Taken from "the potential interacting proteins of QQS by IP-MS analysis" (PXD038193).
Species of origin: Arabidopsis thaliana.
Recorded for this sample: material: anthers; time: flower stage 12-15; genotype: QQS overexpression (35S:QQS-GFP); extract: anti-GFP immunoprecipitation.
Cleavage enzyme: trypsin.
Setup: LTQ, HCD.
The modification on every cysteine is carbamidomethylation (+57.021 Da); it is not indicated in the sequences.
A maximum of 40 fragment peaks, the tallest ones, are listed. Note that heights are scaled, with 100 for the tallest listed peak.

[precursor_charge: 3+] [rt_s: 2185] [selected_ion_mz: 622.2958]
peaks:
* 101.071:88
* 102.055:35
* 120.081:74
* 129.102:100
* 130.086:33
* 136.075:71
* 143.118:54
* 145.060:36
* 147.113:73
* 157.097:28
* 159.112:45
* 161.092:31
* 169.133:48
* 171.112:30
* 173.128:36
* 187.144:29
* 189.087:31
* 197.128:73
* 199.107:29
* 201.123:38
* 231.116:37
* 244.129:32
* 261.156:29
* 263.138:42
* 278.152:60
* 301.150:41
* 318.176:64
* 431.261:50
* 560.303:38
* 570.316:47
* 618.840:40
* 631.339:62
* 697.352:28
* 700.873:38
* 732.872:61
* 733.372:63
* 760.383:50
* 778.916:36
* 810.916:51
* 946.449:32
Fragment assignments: imm Q at 101.071 | imm E at 102.055 | imm F at 120.081 | y_1-H2O at 129.102 | y_1-NH3 at 130.086 | y_1 at 147.113 | a_2 at 161.092 | b_2 at 189.087 | y_3-NH3 at 244.129 | y_3 at 261.156 | y_4-NH3 at 301.150 | y_4 at 318.176 | y_5 at 431.261 | y_6 at 560.303 | y_7 at 631.339 | y_8 at 760.383 | y_10 at 946.449
Candidate peptides:
* TSQPFGLTSGEEAELGGGK (probable)
Elemental formula: C79H125N21O31; Error: -10.4 ppm; Matched intensity: 46%; Cleavages seen: 9 of 18; Measured neutral mass: 1863.866 Da; Residues whose order the peaks leave open: T1-S2, Q3-S9, G10-E11